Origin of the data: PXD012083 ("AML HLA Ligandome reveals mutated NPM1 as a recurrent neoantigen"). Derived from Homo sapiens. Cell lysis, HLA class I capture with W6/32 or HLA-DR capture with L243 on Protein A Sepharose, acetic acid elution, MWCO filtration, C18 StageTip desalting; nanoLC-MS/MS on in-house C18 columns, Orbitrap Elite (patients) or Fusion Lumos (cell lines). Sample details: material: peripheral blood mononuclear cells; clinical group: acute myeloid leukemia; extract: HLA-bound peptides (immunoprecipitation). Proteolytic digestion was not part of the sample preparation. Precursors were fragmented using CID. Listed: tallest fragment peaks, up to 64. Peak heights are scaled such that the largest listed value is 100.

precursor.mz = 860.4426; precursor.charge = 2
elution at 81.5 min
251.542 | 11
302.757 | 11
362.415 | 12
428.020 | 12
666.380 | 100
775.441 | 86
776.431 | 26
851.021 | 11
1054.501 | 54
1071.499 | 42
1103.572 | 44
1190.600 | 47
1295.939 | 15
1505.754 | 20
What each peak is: 666.380: y6 | 1054.501: b10 | 1103.572: y10 | 1190.600: y11 | 1505.754: b14
Sequences that fit:
  TSLEVSPNPEPPEKPV (90%)
Modified residues: none
Chemical formula: C76H122N18O27
Calculated mass: 1718.8727 Da
Mass error: -1.2 ppm
Matched intensity: 54%
Cleavages seen: 4 of 15
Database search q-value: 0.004
From protein: Bridging integrator 2 (BIN2, Q9UBW5)
Observed mass: 1718.871 Da
Order taken from the database: T1-V5, P7-E10, P11-K14, P15-V16